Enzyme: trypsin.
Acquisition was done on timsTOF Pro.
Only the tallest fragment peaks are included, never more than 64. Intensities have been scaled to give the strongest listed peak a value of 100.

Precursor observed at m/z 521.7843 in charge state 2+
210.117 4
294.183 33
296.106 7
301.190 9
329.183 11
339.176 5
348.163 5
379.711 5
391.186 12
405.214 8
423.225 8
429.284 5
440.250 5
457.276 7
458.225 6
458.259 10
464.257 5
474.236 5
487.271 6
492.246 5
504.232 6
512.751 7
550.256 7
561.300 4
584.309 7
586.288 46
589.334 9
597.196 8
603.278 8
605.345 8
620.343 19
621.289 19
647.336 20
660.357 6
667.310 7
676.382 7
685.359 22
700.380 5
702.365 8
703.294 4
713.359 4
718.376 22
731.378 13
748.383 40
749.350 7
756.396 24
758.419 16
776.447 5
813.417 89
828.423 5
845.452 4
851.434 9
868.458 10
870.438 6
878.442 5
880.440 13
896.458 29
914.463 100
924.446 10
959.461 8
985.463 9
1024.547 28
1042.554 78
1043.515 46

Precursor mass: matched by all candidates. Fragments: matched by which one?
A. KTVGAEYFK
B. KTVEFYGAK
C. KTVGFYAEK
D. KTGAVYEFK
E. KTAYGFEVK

The answer is KTGAVYEFK, option D. Ion types: b and y; matched: 6 for A, 4 for B, 3 for C, 10 for D and 5 for E.

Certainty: almost certain, 99%
Marked peaks:
294.183 → y2
329.183 → internal-TGAV
405.214 → y3-H2O
423.225 → y3
429.284 → a5
440.250 → b5-NH3
457.276 → b5
586.288 → y4
620.343 → b6
685.359 → y5
731.378 → b7-H2O
756.396 → y6
813.417 → y7
868.458 → a8
878.442 → b8-H2O
896.458 → b8
914.463 → y8
1042.554 → precursor